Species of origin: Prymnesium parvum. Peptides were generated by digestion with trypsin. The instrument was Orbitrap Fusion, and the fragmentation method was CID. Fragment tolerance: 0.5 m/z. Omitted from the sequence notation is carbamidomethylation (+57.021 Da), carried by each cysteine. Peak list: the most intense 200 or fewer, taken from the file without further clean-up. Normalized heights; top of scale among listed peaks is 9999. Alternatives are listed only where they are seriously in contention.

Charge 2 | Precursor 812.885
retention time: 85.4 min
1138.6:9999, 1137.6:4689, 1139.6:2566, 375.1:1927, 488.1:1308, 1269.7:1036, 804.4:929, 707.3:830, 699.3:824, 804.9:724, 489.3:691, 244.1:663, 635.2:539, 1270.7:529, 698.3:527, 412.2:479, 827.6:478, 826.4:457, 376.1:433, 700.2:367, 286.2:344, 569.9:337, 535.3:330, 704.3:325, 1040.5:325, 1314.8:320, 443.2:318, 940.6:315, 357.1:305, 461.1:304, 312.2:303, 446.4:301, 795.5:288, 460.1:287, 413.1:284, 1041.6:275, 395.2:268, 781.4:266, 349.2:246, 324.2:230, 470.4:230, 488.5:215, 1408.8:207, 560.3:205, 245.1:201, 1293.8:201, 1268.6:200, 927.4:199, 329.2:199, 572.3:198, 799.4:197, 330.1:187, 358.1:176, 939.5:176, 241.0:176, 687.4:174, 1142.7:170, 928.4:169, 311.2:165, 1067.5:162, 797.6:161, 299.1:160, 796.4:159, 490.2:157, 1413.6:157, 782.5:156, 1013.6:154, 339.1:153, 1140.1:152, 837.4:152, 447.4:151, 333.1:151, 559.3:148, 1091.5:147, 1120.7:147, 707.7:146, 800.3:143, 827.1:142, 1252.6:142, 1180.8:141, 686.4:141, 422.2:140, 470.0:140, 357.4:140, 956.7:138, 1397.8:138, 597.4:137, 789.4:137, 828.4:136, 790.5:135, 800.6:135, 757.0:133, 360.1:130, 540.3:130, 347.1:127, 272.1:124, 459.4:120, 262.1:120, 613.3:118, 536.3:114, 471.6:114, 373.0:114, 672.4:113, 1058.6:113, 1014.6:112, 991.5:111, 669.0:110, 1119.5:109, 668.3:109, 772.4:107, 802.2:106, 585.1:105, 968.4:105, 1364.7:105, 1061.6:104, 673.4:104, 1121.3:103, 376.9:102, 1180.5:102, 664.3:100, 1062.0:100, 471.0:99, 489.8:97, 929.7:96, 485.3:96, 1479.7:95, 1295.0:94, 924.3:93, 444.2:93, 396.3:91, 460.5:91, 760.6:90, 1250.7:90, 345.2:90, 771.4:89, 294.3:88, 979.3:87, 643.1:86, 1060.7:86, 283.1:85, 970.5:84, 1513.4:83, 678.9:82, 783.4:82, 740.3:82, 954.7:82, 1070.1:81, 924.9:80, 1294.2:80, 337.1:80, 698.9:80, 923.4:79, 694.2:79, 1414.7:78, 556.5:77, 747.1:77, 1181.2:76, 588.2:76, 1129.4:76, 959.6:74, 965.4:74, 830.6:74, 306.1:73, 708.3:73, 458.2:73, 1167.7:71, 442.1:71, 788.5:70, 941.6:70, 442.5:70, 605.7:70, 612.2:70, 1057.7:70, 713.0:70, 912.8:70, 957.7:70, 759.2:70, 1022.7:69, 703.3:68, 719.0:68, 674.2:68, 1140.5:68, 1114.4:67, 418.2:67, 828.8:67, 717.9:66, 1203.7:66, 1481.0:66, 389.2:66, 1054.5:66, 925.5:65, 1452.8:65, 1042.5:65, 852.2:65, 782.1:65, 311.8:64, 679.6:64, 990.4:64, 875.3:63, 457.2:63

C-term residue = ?
Lysine (K)

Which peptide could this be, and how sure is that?
IDGAMPTIQYCLDK
Estimated confidence: 99%

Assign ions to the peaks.
y2-H2O 244.1, b3 286.2, y3 375.1, y3 isotope 376.1, b5 488.1, y4 535.3, y4 isotope 536.3, y9-H2O++ 560.3, y5 698.3, y12++ 699.3, b8-H2O 781.4, y6 826.4, y8 1040.5, y9 1137.6, y10 1268.6

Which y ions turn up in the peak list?
y3, y4, y5, y6, y8, y9, y10 and y12.

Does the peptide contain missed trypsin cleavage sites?
No.

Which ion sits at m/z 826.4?
m/z 826.4 = y6; the last 6 residues (QYCLDK), charge 1+.